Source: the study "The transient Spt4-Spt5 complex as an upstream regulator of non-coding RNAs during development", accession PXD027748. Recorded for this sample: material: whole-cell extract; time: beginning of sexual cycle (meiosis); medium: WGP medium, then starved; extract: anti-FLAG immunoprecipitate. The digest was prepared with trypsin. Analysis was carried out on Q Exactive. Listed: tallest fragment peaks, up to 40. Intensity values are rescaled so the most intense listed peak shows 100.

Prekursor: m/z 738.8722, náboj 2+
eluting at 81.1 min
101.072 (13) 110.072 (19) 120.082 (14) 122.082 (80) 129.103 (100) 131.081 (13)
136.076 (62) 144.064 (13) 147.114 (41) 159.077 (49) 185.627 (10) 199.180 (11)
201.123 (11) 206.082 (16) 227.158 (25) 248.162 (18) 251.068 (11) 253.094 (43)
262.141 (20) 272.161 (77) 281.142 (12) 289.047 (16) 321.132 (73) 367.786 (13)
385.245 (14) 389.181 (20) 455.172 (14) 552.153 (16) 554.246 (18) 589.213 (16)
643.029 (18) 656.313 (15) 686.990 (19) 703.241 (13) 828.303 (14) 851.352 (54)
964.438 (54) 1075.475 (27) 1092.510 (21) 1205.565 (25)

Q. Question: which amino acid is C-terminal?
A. Lysine, i.e. K.

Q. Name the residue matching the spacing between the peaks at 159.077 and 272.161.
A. gap=113.084; residue=leucine or isoleucine (L/I); residue mass=113.084

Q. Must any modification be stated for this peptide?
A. No modification to report.

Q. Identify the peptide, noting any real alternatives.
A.
#1 SALLQLCEQQDTK [0.99]

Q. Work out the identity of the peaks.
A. y1 at 147.114; y2 at 248.162; y7 at 851.352; y8 at 964.438; y9 at 1092.510; y10 at 1205.565; b2 at 159.077; b3 at 272.161; b4 at 385.245; y1-H2O at 129.103; y9-NH3 at 1075.475; a2 at 131.081; immonium Q at 101.072

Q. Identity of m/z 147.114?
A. You are looking at y1 at m/z 147.114, which corresponds to the last residue (K), charge 1+.